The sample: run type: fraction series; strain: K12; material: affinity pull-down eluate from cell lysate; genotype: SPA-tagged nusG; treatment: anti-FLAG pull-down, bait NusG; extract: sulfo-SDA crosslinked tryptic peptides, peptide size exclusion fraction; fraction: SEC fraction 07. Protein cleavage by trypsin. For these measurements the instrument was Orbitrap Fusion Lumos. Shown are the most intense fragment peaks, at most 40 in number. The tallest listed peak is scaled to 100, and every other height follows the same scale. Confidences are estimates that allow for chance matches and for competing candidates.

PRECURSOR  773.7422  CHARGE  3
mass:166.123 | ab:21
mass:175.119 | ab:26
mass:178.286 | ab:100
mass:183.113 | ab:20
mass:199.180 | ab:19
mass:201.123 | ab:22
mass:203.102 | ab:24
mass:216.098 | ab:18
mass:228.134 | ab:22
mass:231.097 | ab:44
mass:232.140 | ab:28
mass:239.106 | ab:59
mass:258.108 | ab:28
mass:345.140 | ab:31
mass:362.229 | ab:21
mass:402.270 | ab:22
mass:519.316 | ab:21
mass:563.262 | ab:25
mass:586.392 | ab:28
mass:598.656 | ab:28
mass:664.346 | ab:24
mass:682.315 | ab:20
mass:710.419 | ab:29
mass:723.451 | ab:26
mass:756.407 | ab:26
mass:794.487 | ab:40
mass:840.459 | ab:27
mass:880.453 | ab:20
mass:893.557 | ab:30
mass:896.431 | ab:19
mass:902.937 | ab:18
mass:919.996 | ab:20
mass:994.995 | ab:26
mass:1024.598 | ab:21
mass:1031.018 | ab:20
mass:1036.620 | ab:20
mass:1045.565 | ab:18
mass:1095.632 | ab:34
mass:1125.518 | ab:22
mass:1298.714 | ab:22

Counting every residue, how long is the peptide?
Its length is 22 residues.

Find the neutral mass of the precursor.
2318.205 Da, from (m/z − 1.00728) × 3.

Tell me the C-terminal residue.
Lysine [K].

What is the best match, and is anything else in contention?
#1 TENVSEHSLQVAMVAHALAAIK | near certain, 99%

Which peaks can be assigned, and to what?
166.123: y3^2, 402.270: y4, 586.392: y6, 723.451: y7, 362.229: y7^2, 794.487: y8, 893.557: y9, 1024.598: y10, 1095.632: y11, 231.097: b2, 345.140: b3, 1125.518: b10, 563.262: b10^2, 902.937: b17^2, 994.995: b19^2, 203.102: a2